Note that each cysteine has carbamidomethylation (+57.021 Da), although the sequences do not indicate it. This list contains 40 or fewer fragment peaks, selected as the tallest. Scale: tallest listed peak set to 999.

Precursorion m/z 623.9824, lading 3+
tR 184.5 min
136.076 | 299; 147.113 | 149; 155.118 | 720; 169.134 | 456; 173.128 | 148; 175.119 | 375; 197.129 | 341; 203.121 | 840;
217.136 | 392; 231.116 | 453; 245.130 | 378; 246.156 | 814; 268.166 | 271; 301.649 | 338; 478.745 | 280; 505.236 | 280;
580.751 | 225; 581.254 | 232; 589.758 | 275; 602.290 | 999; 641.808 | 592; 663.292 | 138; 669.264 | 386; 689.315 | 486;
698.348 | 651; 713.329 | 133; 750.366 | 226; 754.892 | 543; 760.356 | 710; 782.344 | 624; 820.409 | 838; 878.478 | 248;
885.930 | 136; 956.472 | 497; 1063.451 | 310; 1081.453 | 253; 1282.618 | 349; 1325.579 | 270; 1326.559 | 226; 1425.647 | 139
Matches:
* VMMLLSEGMKEEGLFR | 0.99
Theoretical neutral mass: 1868.9198 Da | Precursor error: +3.0 ppm | Bonds covered: 8 of 15 | Neutral mass: 1868.925 Da | Order not shown by the fragments: S6-M9, E11-F15
Peak assignments: 203.121 a2, 820.409 y14²⁺, 698.348 y12²⁺, 641.808 y11²⁺, 754.892 y13²⁺, 231.116 b2, 175.119 y1, 1282.618 y11, 878.478 y7, 750.366 y6, 885.930 y15²⁺

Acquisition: Sample origin: Homo sapiens. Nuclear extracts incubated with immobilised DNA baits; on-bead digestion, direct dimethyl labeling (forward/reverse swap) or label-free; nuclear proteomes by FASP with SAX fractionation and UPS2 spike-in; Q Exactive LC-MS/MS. Sample conditions: material: peripheral blood mononuclear cell nuclear extract; treatment: none (nuclear proteome); extract: nuclear extract, FASP digest; method: label-free, SAX fractionation; fraction: SAX pH 4. Fragmentation used: HCD.